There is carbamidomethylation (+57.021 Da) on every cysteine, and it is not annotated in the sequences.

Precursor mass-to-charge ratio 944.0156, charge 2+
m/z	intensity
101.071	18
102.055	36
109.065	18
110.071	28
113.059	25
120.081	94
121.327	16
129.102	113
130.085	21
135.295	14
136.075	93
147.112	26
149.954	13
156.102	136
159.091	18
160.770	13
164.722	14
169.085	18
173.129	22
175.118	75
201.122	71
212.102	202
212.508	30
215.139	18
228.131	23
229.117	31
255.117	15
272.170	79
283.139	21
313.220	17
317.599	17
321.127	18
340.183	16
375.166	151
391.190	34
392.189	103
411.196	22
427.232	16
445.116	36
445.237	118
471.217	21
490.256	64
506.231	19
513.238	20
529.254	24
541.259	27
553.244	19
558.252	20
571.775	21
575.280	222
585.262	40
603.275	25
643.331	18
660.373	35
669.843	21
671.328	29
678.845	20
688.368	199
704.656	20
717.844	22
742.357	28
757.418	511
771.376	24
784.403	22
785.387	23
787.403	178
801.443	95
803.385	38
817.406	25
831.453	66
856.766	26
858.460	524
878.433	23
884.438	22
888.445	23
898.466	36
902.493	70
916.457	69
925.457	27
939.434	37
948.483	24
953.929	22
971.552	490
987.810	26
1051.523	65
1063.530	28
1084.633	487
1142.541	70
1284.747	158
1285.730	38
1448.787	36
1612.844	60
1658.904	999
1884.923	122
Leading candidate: EVPNYK(lac)LITPAVVSER
Assignment confidence: likely, 75%
Observed mass: 1886.017 Da
Fragment assignments: 175.118 -> y1+, 391.190 -> y3+, 490.256 -> y4+, 660.373 -> y6+, 757.418 -> y7+, 858.460 -> y8+, 971.552 -> y9+, 1084.633 -> y10+, 1284.747 -> y11+, 1658.904 -> y14+, 229.117 -> b2+, 603.275 -> b5+, 803.385 -> b6+, 643.331 -> y6-NH3+, 585.262 -> b5-H2O+, 785.387 -> b6-H2O+, 898.466 -> b7-H2O+, 102.055 -> a1+, 201.122 -> a2+, 575.280 -> a5+, 212.102 -> internal PN, 215.139 -> internal IT, 375.166 -> internal PNY, 688.368 -> internal PNYK(lac)L, 801.443 -> internal PNYK(lac)LI, 136.075 -> immonium Y

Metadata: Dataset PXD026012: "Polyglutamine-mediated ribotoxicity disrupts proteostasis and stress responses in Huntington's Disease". The study covers Homo sapiens and Mus musculus. Recorded for this sample: method: HCD, Orbitrap MS/MS peak list (MaxQuant). Protease for the digest: trypsin. Where isotope peaks gave a fragment's charge, it was converted to its singly charged m/z.